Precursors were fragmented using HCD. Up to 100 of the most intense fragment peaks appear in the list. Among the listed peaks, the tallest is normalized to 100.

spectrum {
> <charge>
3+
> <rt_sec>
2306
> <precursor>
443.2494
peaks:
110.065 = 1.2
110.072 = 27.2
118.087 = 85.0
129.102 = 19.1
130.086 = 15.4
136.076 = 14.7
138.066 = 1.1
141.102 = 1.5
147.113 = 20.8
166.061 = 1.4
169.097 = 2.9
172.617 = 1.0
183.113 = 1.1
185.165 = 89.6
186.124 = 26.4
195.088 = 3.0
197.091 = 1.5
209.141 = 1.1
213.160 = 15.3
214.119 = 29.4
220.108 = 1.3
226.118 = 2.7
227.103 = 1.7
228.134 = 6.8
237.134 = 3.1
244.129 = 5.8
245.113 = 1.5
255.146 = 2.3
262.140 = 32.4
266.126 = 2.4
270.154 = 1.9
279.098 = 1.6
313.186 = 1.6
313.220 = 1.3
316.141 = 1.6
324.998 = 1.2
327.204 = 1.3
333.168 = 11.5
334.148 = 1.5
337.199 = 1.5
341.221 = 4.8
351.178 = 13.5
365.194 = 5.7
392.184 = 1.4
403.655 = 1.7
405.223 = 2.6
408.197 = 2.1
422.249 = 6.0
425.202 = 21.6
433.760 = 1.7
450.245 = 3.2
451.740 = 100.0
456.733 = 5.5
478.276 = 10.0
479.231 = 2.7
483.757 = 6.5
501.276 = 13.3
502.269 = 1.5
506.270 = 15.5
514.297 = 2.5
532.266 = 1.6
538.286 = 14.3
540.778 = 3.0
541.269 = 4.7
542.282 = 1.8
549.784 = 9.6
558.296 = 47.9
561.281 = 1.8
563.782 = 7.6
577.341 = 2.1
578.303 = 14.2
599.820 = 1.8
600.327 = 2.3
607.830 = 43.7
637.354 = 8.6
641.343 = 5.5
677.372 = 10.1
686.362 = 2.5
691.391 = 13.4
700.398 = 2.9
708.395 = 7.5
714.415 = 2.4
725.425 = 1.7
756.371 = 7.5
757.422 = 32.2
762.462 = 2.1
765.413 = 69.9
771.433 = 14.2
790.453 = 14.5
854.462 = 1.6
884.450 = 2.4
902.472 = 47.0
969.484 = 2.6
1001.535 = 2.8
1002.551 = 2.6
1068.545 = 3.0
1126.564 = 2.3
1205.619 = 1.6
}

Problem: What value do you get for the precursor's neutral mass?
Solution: It is 1326.726 Da, since (m/z − 1.00728) × 3 gives that value.

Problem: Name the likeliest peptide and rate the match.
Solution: {"LVNVHGAVLYDK": "99%"}

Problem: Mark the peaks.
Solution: 110.072 -> imm(H); 129.102 -> y1-H2O; 130.086 -> y1-NH3; 136.076 -> imm(Y); 147.113 -> y1; 185.165 -> a2; 186.124 -> int. VN-CO; 195.088 -> int. HG; 209.141 -> int. VH-CO; 213.160 -> b2; 214.119 -> int. VN; 228.134 -> int. GAV; 237.134 -> int. VH; 244.129 -> y2-H2O; 245.113 -> y2-NH3; 262.140 -> y2; 266.126 -> int. HGA; 279.098 -> int. YD; 313.186 -> int. VNV; 327.204 -> b3; 341.221 -> int. GAVL; 351.178 -> int. NVH; 365.194 -> int. VHGA; 392.184 -> int. LYD; 408.197 -> int. NVHG; 425.202 -> y3; 450.245 -> int. VNVH; 451.740 -> y8++; 501.276 -> y9++; 538.286 -> y4; 549.784 -> y10-NH3++; 558.296 -> y10++; 607.830 -> y11++; 637.354 -> y5; 691.391 -> b7; 708.395 -> y6; 762.462 -> a8; 765.413 -> y7; 790.453 -> b8; 902.472 -> y8; 1001.535 -> y9

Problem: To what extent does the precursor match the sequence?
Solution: By calculation the m/z is 443.2505, which means an error of -2.4 ppm.

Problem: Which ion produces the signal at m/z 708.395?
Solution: m/z 708.395 is identified as y6, representing the last 6 residues (AVLYDK), charge 1+.

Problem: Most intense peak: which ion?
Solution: That peak, m/z 451.740, is y8++: the last 8 residues (HGAVLYDK), charge 2+.

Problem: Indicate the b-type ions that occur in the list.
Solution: b2, b3, b7 and b8.